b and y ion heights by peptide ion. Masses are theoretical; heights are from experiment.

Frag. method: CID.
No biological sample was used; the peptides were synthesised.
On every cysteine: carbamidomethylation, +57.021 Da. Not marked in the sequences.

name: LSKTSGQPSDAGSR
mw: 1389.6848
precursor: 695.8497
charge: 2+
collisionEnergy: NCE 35
peaks:
  262.151: 1  # y2
  319.172: 6  # y3
  329.218: 9  # b3
  345.164: 1  # y7++
  390.210: 53  # y4
  400.219: 1  # b8++
  430.266: 18  # b4
  443.735: 1  # b9++
  481.220: 1  # y10++
  501.249: 1  # b10++
  505.237: 3  # y5
  517.298: 4  # b5
  531.744: 1  # y11++
  565.278: 1  # b12++
  574.320: 6  # b6
  592.269: 3  # y6
  595.792: 56  # y12++
  608.794: 2  # b13++
  639.308: 14  # y13++
  689.321: 100  # y7
  702.378: 9  # b7
  799.431: 4  # b8
  817.380: 11  # y8
  874.401: 28  # y9
  886.463: 1  # b9
  961.433: 56  # y10
  1001.490: 46  # b10
  1062.481: 65  # y11
  1072.527: 3  # b11
  1129.548: 1  # b12
  1190.576: 1  # y12
  1216.580: 2  # b13
  1277.608: 1  # y13

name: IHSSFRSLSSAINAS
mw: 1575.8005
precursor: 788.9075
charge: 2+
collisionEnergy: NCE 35
peaks:
  251.150: 7  # b2
  291.130: 2  # y3
  338.182: 3  # b3
  404.214: 2  # y4
  408.212: 2  # b7++
  425.214: 2  # b4
  475.251: 1  # y5
  503.270: 1  # y10++
  508.270: 9  # b9++
  562.283: 2  # y6
  572.283: 3  # b5
  587.304: 25  # b11++
  620.320: 3  # y12++
  643.846: 33  # b12++
  649.315: 5  # y7
  663.836: 2  # y13++
  700.868: 62  # b13++
  728.384: 8  # b6
  732.365: 20  # y14++
  736.386: 100  # b14++
  762.399: 6  # y8
  815.416: 2  # b7
  849.431: 1  # y9
  928.500: 13  # b8
  1005.532: 3  # y10
  1015.532: 8  # b9
  1102.564: 6  # b10
  1152.601: 1  # y11
  1173.601: 15  # b11
  1239.633: 5  # y12
  1286.685: 27  # b12
  1326.665: 20  # y13
  1400.728: 1  # b13
  1463.724: 1  # y14

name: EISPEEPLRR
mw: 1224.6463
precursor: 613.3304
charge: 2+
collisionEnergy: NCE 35
peaks:
  175.119: 5  # y1
  243.134: 2  # b2
  330.166: 1  # b3
  331.220: 2  # y2
  335.703: 13  # y5++
  400.225: 1  # y6++
  427.219: 1  # b4
  444.304: 1  # y3
  448.751: 33  # y7++
  492.267: 29  # y8++
  526.275: 1  # b9++
  541.357: 38  # y4
  548.809: 100  # y9++
  556.261: 6  # b5
  670.399: 14  # y5
  685.304: 6  # b6
  782.357: 4  # b7
  799.442: 1  # y6
  895.441: 1  # b8
  896.495: 5  # y7
  983.527: 2  # y8
  1051.542: 17  # b9
  1096.611: 1  # y9